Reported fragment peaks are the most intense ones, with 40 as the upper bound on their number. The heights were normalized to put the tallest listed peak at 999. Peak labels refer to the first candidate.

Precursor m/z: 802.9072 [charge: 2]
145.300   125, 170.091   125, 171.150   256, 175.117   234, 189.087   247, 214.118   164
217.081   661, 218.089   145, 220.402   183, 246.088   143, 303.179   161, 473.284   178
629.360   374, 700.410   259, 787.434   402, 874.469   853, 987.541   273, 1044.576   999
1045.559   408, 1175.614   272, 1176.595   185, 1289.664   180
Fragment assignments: 175.117 [y1] | 303.179 [y2] | 473.284 [y4] | 629.360 [y6] | 700.410 [y7] | 787.434 [y8] | 874.469 [y9] | 987.541 [y10] | 1044.576 [y11] | 1175.614 [y12] | 1289.664 [y13] | 217.081 [b2] | 189.087 [a2] | 214.118 [internal-VN] | 246.088 [internal-NM]
Rank 1: SEVNMGLSSAGVAVQR (firm, 99%)
Modified residues: none; Share of listed intensity explained: 79%; Backbone bonds with an ion: 12 of 15; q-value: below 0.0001; Protein match: Mid-cell-anchored protein Z (mapZ, Q8DR55); Residues: 357-372; Organism: Streptococcus pneumoniae; Neutral mass: 1603.800 Da; Stretches of unproven order: S1-E2, G11-V12, A13-V14

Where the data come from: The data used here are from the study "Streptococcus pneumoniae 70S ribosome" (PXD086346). The sample material stems from Streptococcus pneumoniae TIGR4. Peptides were generated by digestion with trypsin. Instrument | Q Exactive HF.